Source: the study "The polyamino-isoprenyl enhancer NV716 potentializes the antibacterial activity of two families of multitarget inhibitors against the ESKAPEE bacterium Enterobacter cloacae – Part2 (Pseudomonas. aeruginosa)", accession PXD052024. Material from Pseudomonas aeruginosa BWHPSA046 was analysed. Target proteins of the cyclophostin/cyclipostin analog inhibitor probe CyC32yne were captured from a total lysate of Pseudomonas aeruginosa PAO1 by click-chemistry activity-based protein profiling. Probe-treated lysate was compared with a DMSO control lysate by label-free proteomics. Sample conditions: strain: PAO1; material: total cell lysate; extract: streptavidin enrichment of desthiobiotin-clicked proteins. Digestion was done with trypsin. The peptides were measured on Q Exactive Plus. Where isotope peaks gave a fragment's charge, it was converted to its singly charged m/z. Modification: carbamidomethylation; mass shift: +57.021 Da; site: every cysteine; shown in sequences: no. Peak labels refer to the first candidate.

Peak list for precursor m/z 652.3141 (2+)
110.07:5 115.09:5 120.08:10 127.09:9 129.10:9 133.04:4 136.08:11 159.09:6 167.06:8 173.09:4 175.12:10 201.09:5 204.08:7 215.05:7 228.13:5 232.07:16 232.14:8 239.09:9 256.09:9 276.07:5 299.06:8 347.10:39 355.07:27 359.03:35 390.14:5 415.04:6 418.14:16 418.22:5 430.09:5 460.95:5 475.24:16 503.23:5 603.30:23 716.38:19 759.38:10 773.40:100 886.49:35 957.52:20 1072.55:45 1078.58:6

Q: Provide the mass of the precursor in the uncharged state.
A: The neutral mass is 1302.614 Da, from (m/z − 1.00728) × 2.

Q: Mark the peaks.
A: 175.12 -> y1 +R | 232.14 -> y2 +G | 418.22 -> y3 +W | 475.24 -> y4 +G | 603.30 -> y5 +Q | 716.38 -> y6 +I | 773.40 -> y7 +G | 886.49 -> y8 +L | 957.52 -> y9 +A | 1072.55 -> y10 +D | 232.07 -> b2 +AC | 347.10 -> b3 +D | 418.14 -> b4 +A | 204.08 -> a2 | 390.14 -> a4 | 276.07 -> CD internal | 133.04 -> imm. C(cam) | 159.09 -> imm. W

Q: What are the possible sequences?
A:
* ACDALGIQGWGR: 99%

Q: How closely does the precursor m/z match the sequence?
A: We calculate m/z 652.3142, so the error is -0.2 ppm.